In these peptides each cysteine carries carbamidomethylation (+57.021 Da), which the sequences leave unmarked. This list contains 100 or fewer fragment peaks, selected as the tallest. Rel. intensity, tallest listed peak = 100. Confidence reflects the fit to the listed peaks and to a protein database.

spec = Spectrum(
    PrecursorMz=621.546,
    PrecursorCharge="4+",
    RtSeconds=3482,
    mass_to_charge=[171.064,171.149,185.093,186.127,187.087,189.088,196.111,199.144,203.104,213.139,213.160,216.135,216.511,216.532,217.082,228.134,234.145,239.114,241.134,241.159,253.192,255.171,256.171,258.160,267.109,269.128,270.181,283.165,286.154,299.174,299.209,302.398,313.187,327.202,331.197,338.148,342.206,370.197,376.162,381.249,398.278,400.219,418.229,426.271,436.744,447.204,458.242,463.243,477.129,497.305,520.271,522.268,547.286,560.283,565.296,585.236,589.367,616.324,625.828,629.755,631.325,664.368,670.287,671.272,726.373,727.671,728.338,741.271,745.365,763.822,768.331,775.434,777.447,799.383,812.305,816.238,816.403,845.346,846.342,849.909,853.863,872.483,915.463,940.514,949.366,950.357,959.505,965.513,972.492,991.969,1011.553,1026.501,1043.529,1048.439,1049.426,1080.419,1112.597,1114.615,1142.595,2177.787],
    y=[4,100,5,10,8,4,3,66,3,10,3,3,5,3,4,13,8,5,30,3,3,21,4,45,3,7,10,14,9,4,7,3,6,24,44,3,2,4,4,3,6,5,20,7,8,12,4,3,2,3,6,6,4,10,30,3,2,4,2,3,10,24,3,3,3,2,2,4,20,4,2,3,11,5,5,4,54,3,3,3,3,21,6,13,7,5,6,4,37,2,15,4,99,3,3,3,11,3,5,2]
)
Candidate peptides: {"WVSEEHEEAHHTAYLVFSPSK": "confident, 99%"}
Modified residues: none | Chemical formula: C113H159N29O35 | Calculated monoisotopic mass: 2482.1553 Da | Share of listed intensity explained: 25% | Bond coverage: 11 of 20 | Source protein: Alpha-2-macroglobulin (A2M, P01023) | Neutral mass: 2482.155 Da | Specificity: one end was not made by the enzyme
Assigned peaks: 258.160 [a2+], 331.197 [y3+], 565.296 [y5+], 664.368 [y6+], 418.229 [y4+], 1011.553 [y9+], 940.514 [y8+], 777.447 [y7+], 1112.597 [y10+], 286.154 [b2+], 234.145 [y2+], 313.187 [y3-H2O+], 400.219 [y4-H2O+], 616.324 [y11-H2O++], 547.286 [y5-H2O+], 338.148 [internal-EAH], 216.135 [y2-H2O+], 849.909 [y15-NH3++], 853.863 [b14++], 768.331 [b6+]

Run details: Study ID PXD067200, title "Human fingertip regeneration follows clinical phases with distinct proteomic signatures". Material from Homo sapiens was analysed. The sample: material: wound fluid; clinical group: fingertip amputation wound; treatment: silicone finger cap. Proteolysis was carried out with trypsin. What were the spectra measured on? Q Exactive HF.